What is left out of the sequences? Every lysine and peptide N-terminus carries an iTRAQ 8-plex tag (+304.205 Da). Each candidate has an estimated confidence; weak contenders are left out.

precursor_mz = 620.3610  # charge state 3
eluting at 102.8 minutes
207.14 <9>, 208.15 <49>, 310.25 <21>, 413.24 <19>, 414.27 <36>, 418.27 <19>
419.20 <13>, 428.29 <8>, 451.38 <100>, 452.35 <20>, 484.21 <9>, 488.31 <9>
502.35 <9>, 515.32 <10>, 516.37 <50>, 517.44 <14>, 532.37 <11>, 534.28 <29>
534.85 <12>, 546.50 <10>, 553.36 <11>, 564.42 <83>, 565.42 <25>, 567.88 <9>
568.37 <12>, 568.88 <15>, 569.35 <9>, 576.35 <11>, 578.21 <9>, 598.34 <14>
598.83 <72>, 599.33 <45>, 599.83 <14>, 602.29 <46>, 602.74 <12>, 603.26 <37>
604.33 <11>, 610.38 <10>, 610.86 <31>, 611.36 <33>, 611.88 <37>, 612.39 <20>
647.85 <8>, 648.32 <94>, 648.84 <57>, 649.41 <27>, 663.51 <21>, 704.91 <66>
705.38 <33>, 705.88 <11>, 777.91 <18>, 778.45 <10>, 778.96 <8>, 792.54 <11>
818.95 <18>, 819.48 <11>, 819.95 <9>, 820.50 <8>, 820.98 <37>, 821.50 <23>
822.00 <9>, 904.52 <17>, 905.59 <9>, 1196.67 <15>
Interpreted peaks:
y1: 451.38
y2: 564.42
y3: 663.51
y4: 792.54
y9²⁺: 611.36
b8²⁺: 534.28
b9: 1196.67
b9²⁺: 598.83
b10²⁺: 648.32
b11²⁺: 704.91
y2-H2O: 546.50
a2: 553.36
a3: 610.38
y1 iso1: 452.35
y2 iso1: 565.42
Top hit: YLGDLSGGQ[Deamidated]VLK
Match confidence: moderate, 75%

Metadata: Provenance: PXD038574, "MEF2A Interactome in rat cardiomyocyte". Sampled organism(s): Rattus norvegicus. Sample details: strain: Sprague Dawley; material: primary neonatal cardiomyocytes; treatment: anti-Flag immunoprecipitation; medium: DMEM/F12 with 10% fetal bovine serum; mixed conditions: 3 Flag-MEF2A transfected and 3 non-transfected control IPs. Proteolytic enzyme: trypsin. Acquisition: CID on Orbitrap Fusion. Fragment tolerance: 0.5 m/z.